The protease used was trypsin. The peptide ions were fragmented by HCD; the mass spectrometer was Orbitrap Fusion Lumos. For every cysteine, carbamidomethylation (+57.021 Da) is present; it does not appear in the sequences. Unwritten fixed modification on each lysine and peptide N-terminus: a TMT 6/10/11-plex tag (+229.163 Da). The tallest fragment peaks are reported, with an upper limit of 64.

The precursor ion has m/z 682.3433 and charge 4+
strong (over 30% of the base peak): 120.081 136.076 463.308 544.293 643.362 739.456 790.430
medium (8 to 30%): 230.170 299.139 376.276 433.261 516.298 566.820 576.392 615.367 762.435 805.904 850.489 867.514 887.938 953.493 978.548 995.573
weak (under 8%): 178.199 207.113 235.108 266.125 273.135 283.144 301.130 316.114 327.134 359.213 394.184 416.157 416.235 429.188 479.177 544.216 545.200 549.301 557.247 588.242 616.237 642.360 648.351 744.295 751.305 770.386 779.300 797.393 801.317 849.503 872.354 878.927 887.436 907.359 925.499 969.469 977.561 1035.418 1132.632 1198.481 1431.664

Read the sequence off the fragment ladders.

Converting the precursor at m/z 682.3433 (4+) to neutral mass gives 2725.344 Da.

Starting from water plus a proton (19.018), the y series reads from the C-terminus:
y1 376.276: +357.258 = K(+229.16)
y2 463.308: +87.032 = S
y3 576.392: +113.084 = L/I
y4 739.456: +163.064 = Y
y5 867.514: +128.058 = Q
y6 995.573: +128.059 = Q
y7 1132.632: +137.059 = H
Last y -> MH+ (whole peptide): 1593.72 = a gap (residues unknown)

b series, read from the N-terminus, starting from a proton (1.007):
b1 359.213: +358.206 = E with the terminal +229.16
b2 416.235: +57.022 = G
b3 544.293: +128.058 = Q
b4 643.362: +99.069 = V
b5 790.430: +147.068 = F
b6 953.493: +163.063 = Y
b(n) 1431.664: +478.171 = a gap (residues unknown)

Joining the ladders at b 1431.664 and y 1132.632: 163.06 = Y

What the steps support is EGQVFY[gap 478.171]YHQQYLSK; they leave the rest open. L is written for L/I.

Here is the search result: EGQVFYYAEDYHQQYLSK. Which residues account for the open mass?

YAED weighs 478.170, for the gap of 478.171.
Peptide mass: 2725.343 Da (calculated).

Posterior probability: 99%
Fragment ions: 643.362 is b4, 544.293 is b3, 136.076 is Imm-Y, 790.430 is b5, 120.081 is Imm-F, 463.308 is y2, 739.456 is y4, 576.392 is y3, 867.514 is y5, 995.573 is y6, 615.367 is a4, 953.493 is b6, 516.298 is a3, 376.276 is y1, 762.435 is a5, 230.170 is cleaved tag, 978.548 is y6-NH3, 566.820 is y7^2+, 805.904 is y11^2+, 850.489 is y5-NH3, 887.938 is y12^2+ iso1, 299.139 is internal-YY-CO, 416.235 is b2, 1132.632 is y7, 301.130 is internal-YH, 925.499 is a6, 266.125 is internal-HQ, 887.436 is y12^2+, 648.351 is y8^2+, 316.114 is internal-AED, 359.213 is b1, 207.113 is internal-YA-CO, 429.188 is internal-YHQ, 849.503 is y5-H2O, 235.108 is internal-YA, 479.177 is internal-YAED, 327.134 is internal-YY, 416.157 is internal-DYH, 977.561 is y6-H2O, 557.247 is internal-YHQQ, 797.393 is y11-NH3^2+, 878.927 is y12-NH3^2+, 770.386 is y10^2+, 273.135 is internal-YH-CO, 544.216 is internal-DYHQ, 394.184 is internal-HQQ, 545.200 is internal-EDYH, 1431.664 is b10